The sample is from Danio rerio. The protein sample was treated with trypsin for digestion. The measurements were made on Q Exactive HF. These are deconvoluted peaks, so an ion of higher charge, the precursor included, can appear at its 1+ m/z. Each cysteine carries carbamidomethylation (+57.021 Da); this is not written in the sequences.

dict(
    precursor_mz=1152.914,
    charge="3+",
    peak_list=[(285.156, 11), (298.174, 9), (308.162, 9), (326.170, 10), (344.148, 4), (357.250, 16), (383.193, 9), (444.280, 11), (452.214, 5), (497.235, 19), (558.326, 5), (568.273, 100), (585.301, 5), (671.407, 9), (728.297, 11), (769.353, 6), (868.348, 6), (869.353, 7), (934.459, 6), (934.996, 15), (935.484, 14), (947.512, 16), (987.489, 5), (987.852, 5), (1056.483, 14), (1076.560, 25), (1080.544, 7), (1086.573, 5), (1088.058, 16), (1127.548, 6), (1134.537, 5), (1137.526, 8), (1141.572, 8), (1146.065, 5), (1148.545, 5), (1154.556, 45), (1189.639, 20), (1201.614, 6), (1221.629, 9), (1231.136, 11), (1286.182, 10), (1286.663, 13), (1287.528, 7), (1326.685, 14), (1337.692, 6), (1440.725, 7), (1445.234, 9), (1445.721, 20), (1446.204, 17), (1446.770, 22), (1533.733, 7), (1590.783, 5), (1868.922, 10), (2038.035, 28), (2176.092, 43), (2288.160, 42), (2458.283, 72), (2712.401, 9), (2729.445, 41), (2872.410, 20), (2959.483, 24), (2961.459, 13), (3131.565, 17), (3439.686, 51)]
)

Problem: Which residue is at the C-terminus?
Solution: Residue: lysine (K).

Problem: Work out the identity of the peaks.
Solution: 285.156 = internal IGN, 298.174 = a3+, 308.162 = b3-H2O+, 326.170 = b3+, 357.250 = y3+, 383.193 = b4+, 444.280 = y4+, 497.235 = b5+, 558.326 = y5+, 568.273 = b6+, 671.407 = y6+, 728.297 = b7+, 868.348 = b9-H2O+, 869.353 = b9-NH3+, 934.459 = y16++, 947.512 = y8+, 1056.483 = b11+, 1076.560 = y9+, 1088.058 = y19++, 1134.537 = b22++, 1189.639 = y10+, 1286.182 = y23++, 1326.685 = y11+, 1440.725 = y12+, 1445.234 = y26++, 1590.783 = b30-NH3++, 2038.035 = y18+, 2288.160 = y20+, 2458.283 = y22+, 2712.401 = y25-NH3+, 2729.445 = y25+, 2872.410 = y26-NH3+, 3131.565 = y29+

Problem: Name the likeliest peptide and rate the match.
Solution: [-17.0265]-QTIGNACGTIGLIHAVANNQNHLEFELNSPLK (0.99)

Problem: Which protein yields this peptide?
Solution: Ubiquitin carboxyl-terminal hydrolase (uchl3, Q504C0), residues 89 to 120.

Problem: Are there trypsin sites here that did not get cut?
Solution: It has none.

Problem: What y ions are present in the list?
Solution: y3, y4, y5, y6, y8, y9, y10, y11, y12, y16, y18, y19, y20, y22, y23, y25, y26 and y29.